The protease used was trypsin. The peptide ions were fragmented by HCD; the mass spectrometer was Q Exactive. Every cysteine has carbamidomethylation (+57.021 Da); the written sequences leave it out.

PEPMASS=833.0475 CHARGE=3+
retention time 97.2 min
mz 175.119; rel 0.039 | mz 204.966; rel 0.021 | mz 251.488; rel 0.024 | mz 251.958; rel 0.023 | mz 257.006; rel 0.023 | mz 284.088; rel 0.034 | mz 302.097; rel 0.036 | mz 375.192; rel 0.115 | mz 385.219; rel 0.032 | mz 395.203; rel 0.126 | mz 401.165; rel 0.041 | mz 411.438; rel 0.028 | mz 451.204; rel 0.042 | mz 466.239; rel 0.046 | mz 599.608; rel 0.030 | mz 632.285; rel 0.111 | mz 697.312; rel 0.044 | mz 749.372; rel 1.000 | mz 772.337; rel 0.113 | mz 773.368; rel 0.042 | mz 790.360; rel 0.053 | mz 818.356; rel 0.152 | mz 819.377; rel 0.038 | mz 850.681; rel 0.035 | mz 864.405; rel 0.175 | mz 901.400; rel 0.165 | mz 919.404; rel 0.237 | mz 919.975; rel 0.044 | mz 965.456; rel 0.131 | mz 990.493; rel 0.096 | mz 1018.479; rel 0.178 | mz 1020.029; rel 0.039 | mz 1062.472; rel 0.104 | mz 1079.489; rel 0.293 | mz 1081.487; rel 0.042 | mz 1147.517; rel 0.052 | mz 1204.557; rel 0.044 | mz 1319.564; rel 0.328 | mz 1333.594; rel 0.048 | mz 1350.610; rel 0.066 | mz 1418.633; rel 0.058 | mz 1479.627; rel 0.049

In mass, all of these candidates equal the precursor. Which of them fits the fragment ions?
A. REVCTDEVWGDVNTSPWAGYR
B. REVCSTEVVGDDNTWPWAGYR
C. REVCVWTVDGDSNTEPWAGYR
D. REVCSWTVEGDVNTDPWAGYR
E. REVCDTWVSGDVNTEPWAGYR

Selected: D, REVCSWTVEGDVNTDPWAGYR.

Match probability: 0.99
Marked peaks: {"y1": 175.119, "internal-EGD-H2O": 284.088, "internal-EGD": 302.097, "y6++": 375.192, "b3": 385.219, "y3": 395.203, "b6-NH3++": 401.165, "b7-H2O++": 451.204, "y4": 466.239, "b5": 632.285, "y6": 749.372, "a6": 790.360, "b6": 818.356, "y7": 864.405, "b7-H2O": 901.400, "b7": 919.404, "y8": 965.456, "b8": 1018.479, "y9-NH3": 1062.472, "y9": 1079.489, "b9": 1147.517, "b10": 1204.557, "b11": 1319.564, "y12-NH3": 1333.594, "y12": 1350.610, "b12": 1418.633, "y13": 1479.627}